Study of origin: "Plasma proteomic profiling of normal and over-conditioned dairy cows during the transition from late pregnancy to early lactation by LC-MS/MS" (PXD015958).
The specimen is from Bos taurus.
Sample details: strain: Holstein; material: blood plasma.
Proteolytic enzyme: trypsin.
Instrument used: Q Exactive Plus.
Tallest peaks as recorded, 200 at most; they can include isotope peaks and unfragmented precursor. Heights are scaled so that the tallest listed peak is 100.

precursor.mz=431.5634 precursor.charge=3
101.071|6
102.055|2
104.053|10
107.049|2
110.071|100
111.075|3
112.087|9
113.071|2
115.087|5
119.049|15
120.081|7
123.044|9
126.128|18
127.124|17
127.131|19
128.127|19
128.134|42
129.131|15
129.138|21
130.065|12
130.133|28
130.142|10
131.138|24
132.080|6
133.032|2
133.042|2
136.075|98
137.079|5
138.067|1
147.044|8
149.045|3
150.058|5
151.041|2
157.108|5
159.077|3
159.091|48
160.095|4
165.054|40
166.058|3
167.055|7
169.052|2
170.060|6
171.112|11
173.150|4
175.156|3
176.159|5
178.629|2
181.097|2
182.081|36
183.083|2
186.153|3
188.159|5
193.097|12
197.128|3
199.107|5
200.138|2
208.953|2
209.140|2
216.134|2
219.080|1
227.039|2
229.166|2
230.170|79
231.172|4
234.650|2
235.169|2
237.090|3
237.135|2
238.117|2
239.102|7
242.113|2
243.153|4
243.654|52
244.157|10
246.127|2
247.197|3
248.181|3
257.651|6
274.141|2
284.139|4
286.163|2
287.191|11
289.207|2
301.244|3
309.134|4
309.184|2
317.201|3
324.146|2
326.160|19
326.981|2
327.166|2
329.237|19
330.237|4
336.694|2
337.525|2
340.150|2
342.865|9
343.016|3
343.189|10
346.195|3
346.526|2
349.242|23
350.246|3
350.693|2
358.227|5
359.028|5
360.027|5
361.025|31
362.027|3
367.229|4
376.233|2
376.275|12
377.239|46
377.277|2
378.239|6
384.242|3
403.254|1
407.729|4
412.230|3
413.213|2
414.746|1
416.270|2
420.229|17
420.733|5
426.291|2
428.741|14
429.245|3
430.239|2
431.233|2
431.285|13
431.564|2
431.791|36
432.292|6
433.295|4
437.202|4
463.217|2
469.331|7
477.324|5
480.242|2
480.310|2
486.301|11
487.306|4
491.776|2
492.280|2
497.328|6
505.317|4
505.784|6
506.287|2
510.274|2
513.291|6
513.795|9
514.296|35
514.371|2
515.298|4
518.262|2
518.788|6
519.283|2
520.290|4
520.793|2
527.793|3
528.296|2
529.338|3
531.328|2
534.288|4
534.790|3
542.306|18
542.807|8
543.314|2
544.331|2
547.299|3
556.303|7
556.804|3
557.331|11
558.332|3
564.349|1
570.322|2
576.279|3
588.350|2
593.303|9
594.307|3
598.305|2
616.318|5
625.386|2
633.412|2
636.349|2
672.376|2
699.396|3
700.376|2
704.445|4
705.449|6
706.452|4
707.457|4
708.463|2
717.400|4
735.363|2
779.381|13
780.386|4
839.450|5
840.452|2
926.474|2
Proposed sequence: (+229.16)-FHWRPTGY [almost certain, 99%]
Modifications: a TMT 6/10/11-plex tag on the N-terminus; Formula: C60[13C]4H86N15[15N]O13; Calculated monoisotopic mass: 1291.6665 Da; Matched intensity: 56%; Cleavages seen: 7 of 7; Source protein: Histidine-rich glycoprotein (Fragments) (HRG, P33433); Cleavage: one end was not made by the enzyme; Residues the ladder does not order: none
Assignments: 182.081 -> y1 +Y, 239.102 -> y2 +G, 340.150 -> y3 +T, 437.202 -> y4 +P, 593.303 -> y5 +R, 779.381 -> y6 +W, 377.239 -> b1 +(+229.16)-F, 514.296 -> b2 +H, 257.651 -> b2^2+, 700.376 -> b3 +W, 350.693 -> b3^2+, 428.741 -> b4^2+ +R, 527.793 -> b6^2+ +PT, 556.303 -> b7^2+ +G, 576.279 -> y5-NH3, 839.450 -> b4-NH3, 420.229 -> b4-NH3^2+, 518.788 -> b6-H2O^2+, 519.283 -> b6-NH3^2+, 547.299 -> b7-H2O^2+, 349.242 -> a1, 486.301 -> a2, 672.376 -> a3, 431.564 -> p^3+, 159.077 -> internal TG, 171.112 -> internal PT-CO, 181.097 -> internal PT-H2O, 199.107 -> internal PT, 324.146 -> internal HW, 343.189 -> internal WR, 412.230 -> internal RPTG, 480.242 -> internal HWR, 110.071 -> immonium H, 112.087 -> immonium R-NH3, 120.081 -> immonium F, 136.075 -> immonium Y, 159.091 -> immonium W, 230.170 -> tag ion, 126.128 -> reporter, 127.124 -> reporter, 127.131 -> reporter, 128.127 -> reporter, 128.134 -> reporter, 129.131 -> reporter, 129.138 -> reporter, 130.133 -> reporter, 130.142 -> reporter, 131.138 -> reporter, 111.075 -> immonium H M+1, 137.079 -> immonium Y M+1, 160.095 -> immonium W M+1, 183.083 -> y1 M+1, 231.172 -> tag ion M+1, 350.246 -> a1 M+1, 378.239 -> b1 M+1, 420.733 -> b4-NH3^2+ M+1, 429.245 -> b4^2+ M+1, 487.306 -> a2 M+1, 515.298 -> b2 M+1, 528.296 -> b6^2+ M+1, 556.804 -> b7^2+ M+1, 594.307 -> y5 M+1, 780.386 -> y6 M+1, 840.452 -> b4-NH3 M+1